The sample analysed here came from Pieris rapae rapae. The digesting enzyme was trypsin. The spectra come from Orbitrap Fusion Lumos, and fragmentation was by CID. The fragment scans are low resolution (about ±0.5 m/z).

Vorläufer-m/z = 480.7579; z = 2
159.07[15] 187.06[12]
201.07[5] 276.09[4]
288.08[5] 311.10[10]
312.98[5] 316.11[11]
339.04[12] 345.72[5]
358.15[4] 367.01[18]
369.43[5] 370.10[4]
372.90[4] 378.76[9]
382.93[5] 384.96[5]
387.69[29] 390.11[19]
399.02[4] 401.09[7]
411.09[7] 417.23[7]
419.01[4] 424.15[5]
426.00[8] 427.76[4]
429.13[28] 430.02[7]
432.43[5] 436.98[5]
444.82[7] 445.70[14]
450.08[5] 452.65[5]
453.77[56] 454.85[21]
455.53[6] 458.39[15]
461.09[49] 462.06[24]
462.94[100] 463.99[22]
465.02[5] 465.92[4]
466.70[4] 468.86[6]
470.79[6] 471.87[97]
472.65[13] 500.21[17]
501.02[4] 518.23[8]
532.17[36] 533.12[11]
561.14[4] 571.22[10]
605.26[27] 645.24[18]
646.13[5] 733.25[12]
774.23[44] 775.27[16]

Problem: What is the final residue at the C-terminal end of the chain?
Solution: Arginine (R)

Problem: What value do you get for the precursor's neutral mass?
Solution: Applying (m/z − 1.00728) × 2 yields 959.501 Da.

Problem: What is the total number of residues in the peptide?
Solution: A total of 9 residues.

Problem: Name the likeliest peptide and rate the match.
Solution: SVELAANTR
Conf.: 0.99
Also possible: -

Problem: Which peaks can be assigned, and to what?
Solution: 159.07 a2, 187.06 b2, 276.09 y2, 288.08 a3, 316.11 b3, 378.76 y7-H2O++, 387.69 y7++, 390.11 y3, 401.09 a4, 411.09 b4-H2O, 429.13 b4, 430.02 b4 iso1, 461.09 y4, 471.87 precursor-H2O++, 500.21 b5, 501.02 b5 iso1, 532.17 y5, 533.12 y5 iso1, 571.22 b6, 645.24 y6, 646.13 y6 iso1, 774.23 y7, 775.27 y7 iso1

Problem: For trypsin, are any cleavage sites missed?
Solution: It has none.